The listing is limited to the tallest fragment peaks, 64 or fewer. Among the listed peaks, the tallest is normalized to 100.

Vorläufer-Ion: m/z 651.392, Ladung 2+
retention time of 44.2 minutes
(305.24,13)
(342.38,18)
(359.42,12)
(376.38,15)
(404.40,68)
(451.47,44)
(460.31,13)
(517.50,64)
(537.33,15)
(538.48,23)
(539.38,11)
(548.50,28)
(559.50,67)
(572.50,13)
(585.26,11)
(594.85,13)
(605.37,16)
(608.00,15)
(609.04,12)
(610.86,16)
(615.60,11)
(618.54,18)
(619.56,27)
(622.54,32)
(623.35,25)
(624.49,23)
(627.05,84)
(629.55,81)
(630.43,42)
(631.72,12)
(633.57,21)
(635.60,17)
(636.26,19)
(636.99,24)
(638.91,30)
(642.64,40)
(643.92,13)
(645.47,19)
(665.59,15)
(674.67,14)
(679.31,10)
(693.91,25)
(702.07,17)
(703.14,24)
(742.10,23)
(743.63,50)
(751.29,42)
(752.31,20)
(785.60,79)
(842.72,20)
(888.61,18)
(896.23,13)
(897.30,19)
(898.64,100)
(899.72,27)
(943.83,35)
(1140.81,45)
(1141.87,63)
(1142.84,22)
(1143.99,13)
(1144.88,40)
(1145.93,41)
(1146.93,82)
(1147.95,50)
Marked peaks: y_8 = 898.64 | y_7 = 785.60 | b_1 = 404.40 | y_5 = 559.50 | b_2 = 517.50 | b_4 = 743.63 | precursor-H2O++ = 642.64 | b_6 = 943.83 | y_8 M+1 = 899.72 | b_5 = 842.72 | a_1 = 376.38 | y_4 = 460.31 | y_3 = 359.42
Best match: (tmtpro)-VLPEVTPSR
ID confidence: confident, 98%
Explained intensity: 30%; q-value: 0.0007; Taxon: Homo sapiens; Neutral mass: 1300.769 Da

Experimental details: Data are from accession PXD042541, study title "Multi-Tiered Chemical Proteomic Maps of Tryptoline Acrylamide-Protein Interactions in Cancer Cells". Organism(s): Homo sapiens. Conditions of this sample: strain: Ramos; material: cells. The digesting enzyme was trypsin. Precursor fragmentation: CID. Low-resolution MS/MS; allow 0.5 m/z on fragment masses.